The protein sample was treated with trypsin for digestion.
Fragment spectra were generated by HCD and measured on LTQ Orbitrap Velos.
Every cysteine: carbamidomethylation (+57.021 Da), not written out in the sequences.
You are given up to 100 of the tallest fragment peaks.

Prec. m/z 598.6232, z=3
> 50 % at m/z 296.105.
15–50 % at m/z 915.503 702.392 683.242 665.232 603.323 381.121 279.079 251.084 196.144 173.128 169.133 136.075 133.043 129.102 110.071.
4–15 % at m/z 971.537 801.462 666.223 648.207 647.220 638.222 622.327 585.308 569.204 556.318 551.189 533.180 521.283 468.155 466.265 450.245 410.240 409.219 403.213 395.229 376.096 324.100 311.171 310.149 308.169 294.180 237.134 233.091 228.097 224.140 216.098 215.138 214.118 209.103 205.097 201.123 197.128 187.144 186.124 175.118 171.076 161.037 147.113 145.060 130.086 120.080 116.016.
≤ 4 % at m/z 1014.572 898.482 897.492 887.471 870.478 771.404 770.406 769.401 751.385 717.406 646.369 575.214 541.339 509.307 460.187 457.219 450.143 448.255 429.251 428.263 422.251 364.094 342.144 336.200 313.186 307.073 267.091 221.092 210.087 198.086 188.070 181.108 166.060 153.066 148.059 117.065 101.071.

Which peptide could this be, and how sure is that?
1) CYGSTNPVNVVHATFK: near certain, 99%

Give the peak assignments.
147.113 -> y1 +K, 294.180 -> y2 +F, 395.229 -> y3 +T, 466.265 -> y4 +A, 603.323 -> y5 +H, 702.392 -> y6 +V, 801.462 -> y7 +V, 915.503 -> y8 +N, 1014.572 -> y9 +V, 556.318 -> y10++ +P, 324.100 -> b2 +CY, 381.121 -> b3 +G, 468.155 -> b4 +S, 569.204 -> b5 +T, 683.242 -> b6 +N, 129.102 -> y1-H2O, 130.086 -> y1-NH3, 448.255 -> y4-H2O, 585.308 -> y5-H2O, 897.492 -> y8-H2O, 898.482 -> y8-NH3, 450.143 -> b4-H2O, 551.189 -> b5-H2O, 665.232 -> b6-H2O, 666.223 -> b6-NH3, 133.043 -> a1, 296.105 -> a2, 117.065 -> internal GS-CO, 145.060 -> internal GS, 169.133 -> internal PV-CO, 181.108 -> internal HA-CO, 186.124 -> internal VN-CO, 197.128 -> internal PV, 198.086 -> internal TN-H2O, 209.103 -> internal HA, 214.118 -> internal VN, 216.098 -> internal TN, 221.092 -> internal YG, 237.134 -> internal VH, 308.169 -> internal VHA, 310.149 -> internal HAT, 311.171 -> internal NPV, 313.186 -> internal VNV, 336.200 -> internal VVH, 409.219 -> internal VHAT, 410.240 -> internal PVNV, 450.245 -> internal NVVH, 457.219 -> internal HATF, 509.307 -> internal PVNVV, 646.369 -> internal PVNVVH, 110.071 -> Imm-H, 120.080 -> Imm-F, 136.075 -> Imm-Y

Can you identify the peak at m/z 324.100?
The ion b2 accounts for m/z 324.100: the first 2 residues (CY), charge 1+.